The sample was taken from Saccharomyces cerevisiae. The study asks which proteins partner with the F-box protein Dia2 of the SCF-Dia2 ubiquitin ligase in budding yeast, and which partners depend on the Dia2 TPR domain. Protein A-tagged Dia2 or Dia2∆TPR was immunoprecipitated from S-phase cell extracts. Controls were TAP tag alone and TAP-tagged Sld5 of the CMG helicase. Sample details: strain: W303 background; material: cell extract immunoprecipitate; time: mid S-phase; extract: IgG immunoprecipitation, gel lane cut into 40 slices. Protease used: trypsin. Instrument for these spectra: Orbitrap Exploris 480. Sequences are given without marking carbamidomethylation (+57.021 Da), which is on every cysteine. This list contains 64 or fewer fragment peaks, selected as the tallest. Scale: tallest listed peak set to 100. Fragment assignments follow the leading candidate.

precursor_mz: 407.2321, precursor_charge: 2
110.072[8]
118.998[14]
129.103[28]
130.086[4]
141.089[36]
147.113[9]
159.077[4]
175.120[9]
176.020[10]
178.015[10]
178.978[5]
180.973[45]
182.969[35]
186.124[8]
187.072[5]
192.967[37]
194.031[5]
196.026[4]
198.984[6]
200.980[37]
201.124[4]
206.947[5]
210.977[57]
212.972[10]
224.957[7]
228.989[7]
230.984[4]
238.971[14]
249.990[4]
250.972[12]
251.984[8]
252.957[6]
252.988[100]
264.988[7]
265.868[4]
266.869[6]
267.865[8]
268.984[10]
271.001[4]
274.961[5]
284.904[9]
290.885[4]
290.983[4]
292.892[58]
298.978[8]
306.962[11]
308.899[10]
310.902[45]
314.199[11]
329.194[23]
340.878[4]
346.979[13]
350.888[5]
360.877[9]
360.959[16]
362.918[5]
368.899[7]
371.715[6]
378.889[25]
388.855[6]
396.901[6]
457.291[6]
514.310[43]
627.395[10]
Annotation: 175.120 y_1; 329.194 y_3; 457.291 y_4; 514.310 y_5; 627.395 y_6; 314.199 y_6(2+); 371.715 y_7(2+); 187.072 b_2; 159.077 a_2
First choice: ADIGKPGR
Reliability: fairly high
Mods: none; Formula: C34H60N12O11; Cleavages seen: 6 of 7; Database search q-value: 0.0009; Organism: Saccharomyces cerevisiae; Observed mass: 812.450 Da